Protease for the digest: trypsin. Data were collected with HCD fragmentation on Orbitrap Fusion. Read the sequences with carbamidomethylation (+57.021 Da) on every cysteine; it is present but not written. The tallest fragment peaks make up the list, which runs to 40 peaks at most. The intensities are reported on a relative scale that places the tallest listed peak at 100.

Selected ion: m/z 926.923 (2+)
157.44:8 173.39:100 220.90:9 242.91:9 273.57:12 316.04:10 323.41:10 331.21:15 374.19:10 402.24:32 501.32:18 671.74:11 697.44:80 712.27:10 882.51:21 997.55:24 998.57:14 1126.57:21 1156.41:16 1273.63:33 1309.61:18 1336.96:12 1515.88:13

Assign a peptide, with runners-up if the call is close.
  EGEYTM[+15.9949]EDGQPVVAGVR (99%)

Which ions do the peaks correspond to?
y(3)+ 331.21 | y(4)+ 402.24 | y(5)+ 501.32 | y(7)+ 697.44 | y(9)+ 882.51 | y(10)+ 997.55 | y(11)+ 1126.57 | b(10)+ 1156.41 | y(12)+ 1273.63

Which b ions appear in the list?
b10.

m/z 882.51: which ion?
Identity of m/z 882.51: y(9)+ - the last 9 residues (GQPVVAGVR), charge 1+.

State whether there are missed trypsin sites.
The peptide contains none.

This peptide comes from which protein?
Isoleucine--tRNA ligase (ileS, A0A0D8FWJ5), residues 924 to 940.